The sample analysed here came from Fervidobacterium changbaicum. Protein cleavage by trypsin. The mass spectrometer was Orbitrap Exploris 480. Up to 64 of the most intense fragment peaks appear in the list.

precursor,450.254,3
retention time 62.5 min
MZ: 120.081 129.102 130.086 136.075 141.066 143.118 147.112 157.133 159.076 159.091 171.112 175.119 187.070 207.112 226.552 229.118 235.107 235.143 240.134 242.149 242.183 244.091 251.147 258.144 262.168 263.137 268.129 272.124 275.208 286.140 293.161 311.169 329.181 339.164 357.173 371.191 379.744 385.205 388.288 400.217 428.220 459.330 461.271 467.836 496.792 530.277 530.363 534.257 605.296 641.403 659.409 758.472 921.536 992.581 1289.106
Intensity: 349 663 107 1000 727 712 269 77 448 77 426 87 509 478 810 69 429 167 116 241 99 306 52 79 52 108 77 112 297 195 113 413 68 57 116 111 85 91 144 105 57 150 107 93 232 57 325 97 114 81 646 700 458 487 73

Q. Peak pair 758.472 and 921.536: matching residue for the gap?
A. Observed 163.064, residue mass 163.063, matched to tyrosine (Y).

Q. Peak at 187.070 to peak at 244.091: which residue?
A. The gap comes to 57.021. The residue that fits is glycine (G), residue mass 57.021.

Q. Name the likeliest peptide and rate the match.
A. ADGIAYVEAAIKK
Confidence: high

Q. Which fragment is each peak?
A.
129.10  y1-18
130.09  y1-17
136.08  imm Y
143.12  internal GI-28
147.11  y1
159.08  a2
171.11  internal GI
187.07  b2
207.11  internal AY-28
229.12  internal VE
235.11  internal AY
235.14  internal YV-28
242.15  internal GIA
242.18  internal IK
244.09  b3
263.14  internal YV
272.12  internal EAA
275.21  y2
286.14  internal DGI
329.18  a4
339.16  b4-18
357.17  b4
371.19  internal VEAA
379.74  y7^2+
385.21  internal EAAI
388.29  y3
400.22  a5
428.22  b5
459.33  y4
461.27  y8^2+
496.79  y9^2+
530.36  y5
641.40  y6-18
659.41  y6
758.47  y7
921.54  y8
992.58  y9

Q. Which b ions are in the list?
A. b2, b3, b4 and b5.

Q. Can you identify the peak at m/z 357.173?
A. The peak at m/z 357.173 is assigned to b4, which represents the first 4 residues (ADGI), charge 1+.